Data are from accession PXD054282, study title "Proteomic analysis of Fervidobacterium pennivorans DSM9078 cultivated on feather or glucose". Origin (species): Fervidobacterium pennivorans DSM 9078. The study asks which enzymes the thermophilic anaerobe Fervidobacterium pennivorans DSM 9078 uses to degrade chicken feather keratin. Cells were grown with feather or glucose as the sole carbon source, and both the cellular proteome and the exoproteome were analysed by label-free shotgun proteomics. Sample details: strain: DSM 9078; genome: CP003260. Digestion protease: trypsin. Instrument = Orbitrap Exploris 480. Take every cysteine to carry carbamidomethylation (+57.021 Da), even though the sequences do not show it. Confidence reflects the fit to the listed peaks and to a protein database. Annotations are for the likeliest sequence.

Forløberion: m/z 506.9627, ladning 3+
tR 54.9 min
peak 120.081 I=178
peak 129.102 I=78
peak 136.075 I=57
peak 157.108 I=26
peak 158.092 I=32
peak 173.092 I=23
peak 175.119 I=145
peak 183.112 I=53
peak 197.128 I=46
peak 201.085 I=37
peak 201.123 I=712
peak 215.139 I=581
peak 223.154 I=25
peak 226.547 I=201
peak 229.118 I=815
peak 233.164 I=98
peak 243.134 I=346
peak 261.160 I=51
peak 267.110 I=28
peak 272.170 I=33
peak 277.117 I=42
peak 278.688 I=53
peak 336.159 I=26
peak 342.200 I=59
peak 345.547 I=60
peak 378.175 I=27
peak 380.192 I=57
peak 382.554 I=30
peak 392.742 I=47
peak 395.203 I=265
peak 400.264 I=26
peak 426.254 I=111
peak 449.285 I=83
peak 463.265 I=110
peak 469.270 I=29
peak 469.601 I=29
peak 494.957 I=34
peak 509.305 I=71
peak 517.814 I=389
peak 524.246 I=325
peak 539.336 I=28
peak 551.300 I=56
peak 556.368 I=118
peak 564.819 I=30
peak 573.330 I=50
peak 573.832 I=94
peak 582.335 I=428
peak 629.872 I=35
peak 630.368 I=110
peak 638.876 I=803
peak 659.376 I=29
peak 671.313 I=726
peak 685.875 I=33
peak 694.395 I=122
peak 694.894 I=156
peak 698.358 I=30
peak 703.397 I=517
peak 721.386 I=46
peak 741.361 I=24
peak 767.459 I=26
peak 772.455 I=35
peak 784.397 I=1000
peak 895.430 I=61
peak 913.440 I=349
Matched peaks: {"175.12": "y1 +R", "272.17": "y2 +P", "400.26": "y3 +K", "556.37": "y4 +R", "278.69": "y4²⁺", "392.74": "y6²⁺ +LD", "449.29": "y7²⁺ +L", "517.81": "y8²⁺ +H", "582.34": "y9²⁺ +E", "638.88": "y10²⁺ +I", "426.25": "y10³⁺", "703.40": "y11²⁺ +E", "469.27": "y11³⁺", "243.13": "b2 +LE", "157.11": "y1-H2O", "158.09": "y1-NH3", "539.34": "y4-NH3", "767.46": "y6-NH3", "509.31": "y8-NH3²⁺", "573.33": "y9-H2O²⁺", "629.87": "y10-H2O²⁺", "630.37": "y10-NH3²⁺", "694.40": "y11-H2O²⁺", "551.30": "b9-H2O²⁺", "215.14": "a2", "201.12": "LD-CO internal", "229.12": "LD internal", "267.11": "EH internal", "342.20": "LLD internal", "380.19": "IEH internal", "469.60": "y11³⁺ 13C", "694.89": "y11-H2O²⁺ 13C"}
Best candidate: LEIEHLLDRKPR, 0.99
Modifications: none
Elemental formula: C67H115N21O19
Calculated mass: 1517.8678 Da
Precursor error: -1.0 ppm
Intensity explained: 59%
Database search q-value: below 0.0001
Protein match: Carbohydrate ABC transporter ATP-binding protein, CUT1 family (Ferpe_0412, H9UAK9)
Position in protein: 122-133
Protein's organism: Fervidobacterium pennivorans
Observed mass: 1517.866 Da
Cleavage: one end was not made by the enzyme